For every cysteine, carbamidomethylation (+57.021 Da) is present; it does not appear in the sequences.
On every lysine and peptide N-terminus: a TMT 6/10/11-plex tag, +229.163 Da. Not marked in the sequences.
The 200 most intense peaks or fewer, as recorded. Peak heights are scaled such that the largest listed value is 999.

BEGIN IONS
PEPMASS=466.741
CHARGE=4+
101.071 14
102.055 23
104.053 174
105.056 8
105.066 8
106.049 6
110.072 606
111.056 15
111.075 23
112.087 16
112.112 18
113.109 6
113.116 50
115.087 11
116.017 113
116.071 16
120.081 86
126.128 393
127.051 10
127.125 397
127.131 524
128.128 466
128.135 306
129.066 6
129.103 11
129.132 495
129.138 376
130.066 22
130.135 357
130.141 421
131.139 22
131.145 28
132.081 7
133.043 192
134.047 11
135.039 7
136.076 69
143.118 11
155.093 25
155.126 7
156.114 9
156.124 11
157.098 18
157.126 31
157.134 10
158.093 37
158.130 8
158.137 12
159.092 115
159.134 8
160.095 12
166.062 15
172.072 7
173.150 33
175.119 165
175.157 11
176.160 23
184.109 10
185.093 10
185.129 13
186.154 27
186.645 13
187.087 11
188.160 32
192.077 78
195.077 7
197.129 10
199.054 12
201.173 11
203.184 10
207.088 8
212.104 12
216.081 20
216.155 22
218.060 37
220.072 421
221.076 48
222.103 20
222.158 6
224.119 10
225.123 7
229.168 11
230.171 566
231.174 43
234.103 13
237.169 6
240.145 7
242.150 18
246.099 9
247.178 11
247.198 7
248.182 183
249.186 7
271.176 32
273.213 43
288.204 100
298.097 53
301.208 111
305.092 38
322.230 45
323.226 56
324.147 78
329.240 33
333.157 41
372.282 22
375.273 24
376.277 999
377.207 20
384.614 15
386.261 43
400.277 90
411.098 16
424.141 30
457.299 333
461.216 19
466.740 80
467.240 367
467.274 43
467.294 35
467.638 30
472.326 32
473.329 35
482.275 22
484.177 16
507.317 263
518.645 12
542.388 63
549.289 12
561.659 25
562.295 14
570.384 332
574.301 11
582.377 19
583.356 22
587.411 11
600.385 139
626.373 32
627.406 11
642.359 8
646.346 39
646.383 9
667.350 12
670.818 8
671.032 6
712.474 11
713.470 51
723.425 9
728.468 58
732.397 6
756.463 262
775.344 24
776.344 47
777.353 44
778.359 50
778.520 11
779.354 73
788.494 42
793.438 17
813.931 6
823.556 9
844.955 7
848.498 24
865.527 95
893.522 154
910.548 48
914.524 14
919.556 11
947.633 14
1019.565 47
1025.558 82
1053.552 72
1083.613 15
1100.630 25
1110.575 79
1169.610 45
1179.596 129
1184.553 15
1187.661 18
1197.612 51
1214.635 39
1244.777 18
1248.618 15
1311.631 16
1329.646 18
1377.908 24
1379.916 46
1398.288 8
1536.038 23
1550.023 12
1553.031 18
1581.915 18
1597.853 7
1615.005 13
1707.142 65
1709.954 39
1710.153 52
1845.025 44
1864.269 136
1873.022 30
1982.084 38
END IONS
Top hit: AVGIWHCGSCMK (prob. 99%)
Mods: only the fixed ones; Calculated monoisotopic mass: 1862.9359 Da; Share of listed intensity explained: 66%; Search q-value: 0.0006; Protein: Large ribosomal subunit protein eL43 (RPL37A, P61513); Precursor neutral mass: 1862.935 Da; Order not shown by the fragments: none
Assignments:
* 104.053 = imm(M)
* 105.056 = imm(M)+i
* 110.072 = imm(H)
* 111.075 = imm(H)+i
* 126.128 = tag reporter
* 127.125 = tag reporter
* 127.131 = tag reporter
* 128.128 = tag reporter
* 128.135 = tag reporter
* 129.103 = internal VG-CO
* 129.132 = tag reporter
* 129.138 = tag reporter
* 130.135 = tag reporter
* 130.141 = tag reporter
* 131.139 = tag reporter
* 131.145 = tag reporter
* 133.043 = imm(C(cam))
* 134.047 = imm(C(cam))+i
* 157.098 = internal VG
* 159.092 = imm(W)
* 160.095 = imm(W)+i
* 218.060 = internal CG
* 230.171 = cleaved tag
* 231.174 = cleaved tag+i
* 273.213 = a1
* 298.097 = internal HC
* 301.208 = b1
* 305.092 = internal CGS
* 324.147 = internal WH
* 372.282 = a2
* 376.277 = y1
* 400.277 = b2
* 457.299 = b3
* 466.740 = parent^4
* 484.177 = internal WHC
* 507.317 = y2
* 542.388 = a4
* 570.384 = b4
* 667.350 = y3
* 728.468 = a5
* 756.463 = b5
* 865.527 = a6
* 893.522 = b6
* 1025.558 = a7
* 1053.552 = b7
* 1110.575 = b8
* 1169.610 = a9
* 1179.596 = b9-H2O
* 1197.612 = b9

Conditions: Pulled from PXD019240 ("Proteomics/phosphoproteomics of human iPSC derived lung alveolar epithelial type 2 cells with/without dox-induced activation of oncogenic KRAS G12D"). Material from Homo sapiens was analysed. Sample conditions: strain: iPSC line with NKX2-1 GFP and SFTPC tdTomato reporters; material: iPSC-derived alveolar epithelial type 2 cells; genotype: doxycycline-inducible KRAS G12D in AAVS1; extract: whole proteome; tmt mix: doxycycline vs vehicle. Enzyme: trypsin. For these measurements the instrument was Q Exactive HF-X. Processing: isotope clusters collapsed and converted to charge 1; other peaks left as measured.